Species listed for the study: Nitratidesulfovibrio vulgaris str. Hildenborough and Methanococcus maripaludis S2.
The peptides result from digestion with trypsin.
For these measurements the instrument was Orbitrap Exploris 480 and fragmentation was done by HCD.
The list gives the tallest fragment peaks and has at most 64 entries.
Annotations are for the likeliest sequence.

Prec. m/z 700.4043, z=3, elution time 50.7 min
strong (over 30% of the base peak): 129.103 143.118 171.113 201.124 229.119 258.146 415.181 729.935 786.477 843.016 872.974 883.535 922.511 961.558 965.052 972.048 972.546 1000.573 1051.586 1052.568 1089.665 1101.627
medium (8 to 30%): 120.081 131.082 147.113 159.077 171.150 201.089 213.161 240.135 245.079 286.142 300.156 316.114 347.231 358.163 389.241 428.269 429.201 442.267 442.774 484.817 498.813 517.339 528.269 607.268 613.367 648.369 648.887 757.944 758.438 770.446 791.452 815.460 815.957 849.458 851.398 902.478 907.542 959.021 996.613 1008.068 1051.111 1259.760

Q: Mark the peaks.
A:
m/z 143.118: a2
m/z 965.052: y18++
m/z 129.103: y1-H2O
m/z 786.477: y15++
m/z 171.113: b2
m/z 1000.573: y19++
m/z 258.146: a3
m/z 729.935: y14++
m/z 961.558: y9
m/z 843.016: y16++
m/z 415.181: b4
m/z 1089.665: y10
m/z 286.142: b3
m/z 907.542: y17++
m/z 429.201: internal ADEI
m/z 358.163: internal DEI
m/z 147.113: y1
m/z 791.452: y7
m/z 316.114: internal ADE
m/z 1259.760: y12
m/z 347.231: y3
m/z 528.269: b5

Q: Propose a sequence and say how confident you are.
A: VADEIIAQAVKGITETISLK
Est. probability: 99%
Also possible: -